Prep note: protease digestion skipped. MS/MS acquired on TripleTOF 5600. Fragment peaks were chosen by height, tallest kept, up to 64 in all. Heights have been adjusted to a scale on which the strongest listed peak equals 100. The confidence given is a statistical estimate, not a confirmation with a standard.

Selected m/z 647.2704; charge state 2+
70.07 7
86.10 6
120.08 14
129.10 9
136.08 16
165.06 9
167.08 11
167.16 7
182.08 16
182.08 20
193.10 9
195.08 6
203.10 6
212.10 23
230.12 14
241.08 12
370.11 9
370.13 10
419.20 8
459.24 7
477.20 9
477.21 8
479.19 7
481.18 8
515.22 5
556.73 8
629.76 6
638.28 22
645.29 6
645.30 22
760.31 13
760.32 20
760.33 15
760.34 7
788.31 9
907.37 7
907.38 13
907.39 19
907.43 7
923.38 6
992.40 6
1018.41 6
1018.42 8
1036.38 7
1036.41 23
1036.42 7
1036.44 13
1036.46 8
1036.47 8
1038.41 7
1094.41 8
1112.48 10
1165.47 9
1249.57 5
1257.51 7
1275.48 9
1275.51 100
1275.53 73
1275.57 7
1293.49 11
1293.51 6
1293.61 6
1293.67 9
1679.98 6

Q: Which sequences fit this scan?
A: QEEFDRYSGY
Certainty: 99%

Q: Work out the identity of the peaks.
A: 182.08 is y_1+, 645.30 is y_5+, 760.33 is y_6+, 907.39 is y_7+, 1036.44 is y_8+, 1165.47 is y_9+, 1112.48 is b_9+, 556.73 is b_9++, 1018.42 is y_8-H2O+, 241.08 is b_2-NH3+, 370.13 is b_3-NH3+, 788.31 is b_6-NH3+, 1038.41 is b_8-NH3+, 230.12 is a_2+, 638.28 is precursor-H2O++, 120.08 is imm(F), 136.08 is imm(Y)

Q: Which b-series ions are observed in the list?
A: b9.

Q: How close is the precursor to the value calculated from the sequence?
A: The mass error is -3.6 ppm, as the calculated m/z is 647.2727.

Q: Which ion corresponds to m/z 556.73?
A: Ion b_9++ is the peak at m/z 556.73: the first 9 residues (QEEFDRYSG), charge 2+.